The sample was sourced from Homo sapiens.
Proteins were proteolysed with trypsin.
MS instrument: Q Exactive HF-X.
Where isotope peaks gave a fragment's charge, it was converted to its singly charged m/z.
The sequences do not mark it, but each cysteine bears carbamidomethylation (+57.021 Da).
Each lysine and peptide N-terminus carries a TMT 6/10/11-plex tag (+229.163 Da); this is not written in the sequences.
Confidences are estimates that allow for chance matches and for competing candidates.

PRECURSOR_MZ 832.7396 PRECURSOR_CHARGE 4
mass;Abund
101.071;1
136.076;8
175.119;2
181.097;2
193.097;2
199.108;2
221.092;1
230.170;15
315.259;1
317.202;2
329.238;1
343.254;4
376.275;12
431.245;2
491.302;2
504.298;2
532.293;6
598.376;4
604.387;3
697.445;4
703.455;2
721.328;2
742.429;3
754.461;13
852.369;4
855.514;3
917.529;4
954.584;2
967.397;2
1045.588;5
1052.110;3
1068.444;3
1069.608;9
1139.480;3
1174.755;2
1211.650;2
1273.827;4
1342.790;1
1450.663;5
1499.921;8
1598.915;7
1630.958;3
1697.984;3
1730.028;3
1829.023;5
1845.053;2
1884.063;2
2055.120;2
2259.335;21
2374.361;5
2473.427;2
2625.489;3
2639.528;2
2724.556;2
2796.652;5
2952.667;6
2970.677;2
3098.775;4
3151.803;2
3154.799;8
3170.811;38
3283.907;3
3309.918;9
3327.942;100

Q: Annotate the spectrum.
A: 376.275 = y(1); 491.302 = y(2); 604.387 = y(3); 703.455 = y(4); 1174.755 = y(6); 1273.827 = y(7); 1499.921 = y(9); 1630.958 = y(10); 1730.028 = y(11); 1845.053 = y(12); 2259.335 = y(14); 2374.361 = y(15); 2473.427 = y(16); 2796.652 = y(19); 317.202 = b(1); 431.245 = b(2); 532.293 = b(3); 742.429 = b(5); 855.514 = b(6); 954.584 = b(7); 1069.608 = b(8); 1598.915 = b(11); 1697.984 = b(12); 1829.023 = b(13); 2055.120 = b(15); 2625.489 = b(18); 2724.556 = b(19); 2952.667 = b(21); 504.298 = a(3); 3327.942 = parent; 230.170 = intact tag

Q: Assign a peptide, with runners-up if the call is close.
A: SNTPILVDGKDVMPEVNKVLDK, 99%